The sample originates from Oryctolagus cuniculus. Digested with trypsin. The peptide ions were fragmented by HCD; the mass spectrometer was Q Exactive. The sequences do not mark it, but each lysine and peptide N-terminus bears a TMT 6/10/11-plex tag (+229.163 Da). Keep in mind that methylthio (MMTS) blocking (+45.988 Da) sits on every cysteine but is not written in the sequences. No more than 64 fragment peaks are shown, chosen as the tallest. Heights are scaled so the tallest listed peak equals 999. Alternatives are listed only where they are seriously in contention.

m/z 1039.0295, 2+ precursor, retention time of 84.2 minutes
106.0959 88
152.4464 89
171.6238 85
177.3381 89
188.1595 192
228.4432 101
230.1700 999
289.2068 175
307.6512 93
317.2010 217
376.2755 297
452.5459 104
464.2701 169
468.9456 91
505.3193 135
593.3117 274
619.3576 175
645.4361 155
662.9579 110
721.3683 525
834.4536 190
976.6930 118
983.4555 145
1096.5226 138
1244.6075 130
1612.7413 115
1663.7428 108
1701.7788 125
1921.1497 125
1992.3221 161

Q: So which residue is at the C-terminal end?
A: Lysine (K)

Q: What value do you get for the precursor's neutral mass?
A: First m/z − 1.00728, then × 2: 2076.044 Da.

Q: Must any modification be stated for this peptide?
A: Nope.

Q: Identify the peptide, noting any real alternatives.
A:
1. SFEQLCINFTNEK (confidence 99%)

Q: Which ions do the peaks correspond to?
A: 376.2755 -> y1; 505.3193 -> y2; 619.3576 -> y3; 317.2010 -> b1; 464.2701 -> b2; 593.3117 -> b3; 721.3683 -> b4; 834.4536 -> b5; 983.4555 -> b6; 1096.5226 -> b7; 1701.7788 -> b12; 289.2068 -> a1; 230.1700 -> cleaved tag

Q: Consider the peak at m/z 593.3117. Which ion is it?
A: That's b3 at m/z 593.3117, in other words the first 3 residues (SFE), charge 1+.

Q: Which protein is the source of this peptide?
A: Myosin-7 (MYH7, P04461), residues 36 to 48; the same sequence is also encoded elsewhere (other genes: 2).

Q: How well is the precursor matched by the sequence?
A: With a calculated m/z of 1039.0286, the error comes to +0.9 ppm.

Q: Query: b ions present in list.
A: b1, b2, b3, b4, b5, b6, b7 and b12.